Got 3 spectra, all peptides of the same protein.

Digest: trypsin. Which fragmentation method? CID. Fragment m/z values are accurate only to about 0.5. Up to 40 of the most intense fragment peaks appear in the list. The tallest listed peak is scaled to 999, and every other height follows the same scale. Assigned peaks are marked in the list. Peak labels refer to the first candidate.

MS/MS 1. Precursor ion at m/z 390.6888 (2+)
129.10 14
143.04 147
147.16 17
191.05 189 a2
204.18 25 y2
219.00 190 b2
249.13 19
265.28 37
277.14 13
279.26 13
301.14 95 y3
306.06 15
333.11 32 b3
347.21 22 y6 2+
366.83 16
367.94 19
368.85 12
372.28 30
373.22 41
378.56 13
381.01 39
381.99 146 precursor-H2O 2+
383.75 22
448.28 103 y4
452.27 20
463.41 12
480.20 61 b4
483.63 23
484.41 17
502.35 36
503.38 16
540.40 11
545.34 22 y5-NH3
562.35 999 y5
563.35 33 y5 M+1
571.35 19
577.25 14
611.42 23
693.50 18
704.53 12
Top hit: SMNFPGK, secure, 99%

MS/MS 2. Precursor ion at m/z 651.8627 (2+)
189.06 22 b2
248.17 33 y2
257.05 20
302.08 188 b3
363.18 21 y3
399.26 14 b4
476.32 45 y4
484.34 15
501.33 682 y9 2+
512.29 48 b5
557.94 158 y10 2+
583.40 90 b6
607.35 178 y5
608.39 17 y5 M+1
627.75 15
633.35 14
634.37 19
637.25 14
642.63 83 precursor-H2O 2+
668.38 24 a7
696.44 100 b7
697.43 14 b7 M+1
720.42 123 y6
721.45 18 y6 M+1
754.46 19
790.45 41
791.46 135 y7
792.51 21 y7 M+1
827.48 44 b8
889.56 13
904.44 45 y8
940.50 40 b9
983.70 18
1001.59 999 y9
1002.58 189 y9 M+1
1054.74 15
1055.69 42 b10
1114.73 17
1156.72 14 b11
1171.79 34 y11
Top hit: MGLPIAIMLDTK, secure, 99%

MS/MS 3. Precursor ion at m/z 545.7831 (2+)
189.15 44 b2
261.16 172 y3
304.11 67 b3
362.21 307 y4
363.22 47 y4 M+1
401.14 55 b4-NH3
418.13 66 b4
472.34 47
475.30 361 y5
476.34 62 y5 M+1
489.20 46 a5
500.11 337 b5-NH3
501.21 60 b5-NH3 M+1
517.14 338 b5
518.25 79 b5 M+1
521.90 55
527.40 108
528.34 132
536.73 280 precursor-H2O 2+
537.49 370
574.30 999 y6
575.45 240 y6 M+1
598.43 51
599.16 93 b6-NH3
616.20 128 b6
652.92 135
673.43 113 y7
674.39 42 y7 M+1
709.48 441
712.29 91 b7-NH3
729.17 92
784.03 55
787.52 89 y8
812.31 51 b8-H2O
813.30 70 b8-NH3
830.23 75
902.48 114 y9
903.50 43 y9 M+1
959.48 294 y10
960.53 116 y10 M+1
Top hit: MGDNVVLTGGK, secure, 99%

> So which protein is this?
Pyruvate kinase (SAMN02745229_03024, A0A1M6ASV9, Butyrivibrio fibrisolvens).

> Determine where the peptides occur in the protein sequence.
MGLPIAIMLDTK (57-68), SMNFPGK (155-161), MGDNVVLTGGK (444-454).

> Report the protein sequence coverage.
Coverage by residue: 30 of 475 (6%).